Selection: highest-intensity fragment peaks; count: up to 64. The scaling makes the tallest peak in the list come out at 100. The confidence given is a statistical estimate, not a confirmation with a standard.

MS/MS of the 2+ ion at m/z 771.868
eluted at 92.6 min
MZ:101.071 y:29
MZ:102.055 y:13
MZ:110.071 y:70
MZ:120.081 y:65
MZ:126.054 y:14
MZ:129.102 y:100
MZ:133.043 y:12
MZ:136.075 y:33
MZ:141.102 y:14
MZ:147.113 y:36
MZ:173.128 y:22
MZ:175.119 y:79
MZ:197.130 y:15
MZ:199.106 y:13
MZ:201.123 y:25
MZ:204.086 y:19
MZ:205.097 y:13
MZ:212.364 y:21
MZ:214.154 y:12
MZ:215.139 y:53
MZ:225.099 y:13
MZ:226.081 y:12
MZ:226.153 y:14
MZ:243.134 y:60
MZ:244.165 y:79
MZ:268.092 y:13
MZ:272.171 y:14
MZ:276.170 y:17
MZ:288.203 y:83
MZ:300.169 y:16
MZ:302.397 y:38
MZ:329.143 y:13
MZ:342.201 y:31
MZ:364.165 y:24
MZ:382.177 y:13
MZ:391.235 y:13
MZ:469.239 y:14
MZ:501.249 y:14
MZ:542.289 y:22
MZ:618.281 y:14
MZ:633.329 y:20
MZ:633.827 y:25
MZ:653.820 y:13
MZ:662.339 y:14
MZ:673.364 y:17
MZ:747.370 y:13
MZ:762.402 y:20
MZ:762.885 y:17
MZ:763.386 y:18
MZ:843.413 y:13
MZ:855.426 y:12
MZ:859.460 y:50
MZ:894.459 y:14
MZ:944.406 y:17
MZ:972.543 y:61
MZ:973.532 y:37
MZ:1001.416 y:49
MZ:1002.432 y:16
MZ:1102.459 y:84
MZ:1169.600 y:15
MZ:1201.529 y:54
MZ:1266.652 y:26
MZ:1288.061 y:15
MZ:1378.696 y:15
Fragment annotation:
ion	m/z
y9	1102.459
y2	288.203
y1	175.119
b2	243.134
y10	1201.529
a2	215.139
y8	1001.416
Imm-Y	136.075
b3	342.201
y8 isotope	1002.432
a1	102.055
Imm-C(cam)	133.043
Ranking:
#1 ELVVTGC(+57.02)YDSMIR [secure]
Mods: carbamidomethylation on C7
Calculated monoisotopic mass: 1541.7218 Da
Matched intensity: 31%
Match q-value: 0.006
Precursor neutral mass: 1541.721 Da

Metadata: Organisms in this study: Mus musculus and Rattus norvegicus. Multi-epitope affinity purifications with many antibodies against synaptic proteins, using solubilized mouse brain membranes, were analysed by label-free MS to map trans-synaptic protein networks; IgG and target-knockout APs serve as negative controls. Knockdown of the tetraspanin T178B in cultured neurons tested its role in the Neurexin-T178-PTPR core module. Recorded for this sample: material: brain membrane fraction; treatment: none (input membranes); method: Q Exactive HF-X, HCD top25. The protein sample was treated with trypsin for digestion. The peptide ions were fragmented by HCD.